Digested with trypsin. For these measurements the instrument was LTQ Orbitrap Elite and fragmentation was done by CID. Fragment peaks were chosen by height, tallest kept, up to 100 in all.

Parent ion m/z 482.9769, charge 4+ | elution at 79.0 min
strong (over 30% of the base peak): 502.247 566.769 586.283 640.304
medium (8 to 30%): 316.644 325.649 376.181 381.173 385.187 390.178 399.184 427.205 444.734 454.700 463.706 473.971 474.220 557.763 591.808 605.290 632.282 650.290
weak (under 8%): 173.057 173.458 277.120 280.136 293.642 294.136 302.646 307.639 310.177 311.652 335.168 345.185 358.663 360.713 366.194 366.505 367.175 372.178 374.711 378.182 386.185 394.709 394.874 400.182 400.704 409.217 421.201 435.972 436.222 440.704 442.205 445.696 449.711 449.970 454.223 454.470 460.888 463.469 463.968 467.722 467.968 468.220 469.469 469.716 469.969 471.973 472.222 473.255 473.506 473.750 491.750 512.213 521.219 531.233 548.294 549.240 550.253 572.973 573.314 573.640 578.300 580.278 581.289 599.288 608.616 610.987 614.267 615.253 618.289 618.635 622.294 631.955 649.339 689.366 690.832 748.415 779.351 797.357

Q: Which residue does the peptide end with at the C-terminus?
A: Lysine (K).

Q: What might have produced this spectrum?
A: DGGRYTFEDAQEHIYK - 99%

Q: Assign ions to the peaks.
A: 173.057 -> b2+ | 277.120 -> FE internal | 310.177 -> y2+ | 316.644 -> b6-H2O++ | 325.649 -> b6++ | 335.168 -> y8+++ | 345.185 -> y5++ | 378.182 -> y9+++ | 390.178 -> b7-H2O++ | 399.184 -> b7++ | 400.704 -> y6-NH3++ | 409.217 -> y6++ | 427.205 -> y10+++ | 436.222 -> y7-NH3++ | 444.734 -> y7++ | 454.223 -> y15++++ | 454.470 -> y15++++ M+1 | 454.700 -> b8-H2O++ | 460.888 -> y11+++ | 463.706 -> b8++ | 502.247 -> y8++ | 512.213 -> b9-H2O++ | 521.219 -> b9++ | 531.233 -> b5-H2O+ | 549.240 -> b5+ | 557.763 -> y9-H2O++ | 566.769 -> y9++ | 586.283 -> y14+++ | 605.290 -> y15+++ | 622.294 -> a6+ | 632.282 -> b6-H2O+ | 640.304 -> y10++ | 650.290 -> b6+ | 689.366 -> y5+ | 690.832 -> y11++ | 779.351 -> b7-H2O+ | 797.357 -> b7+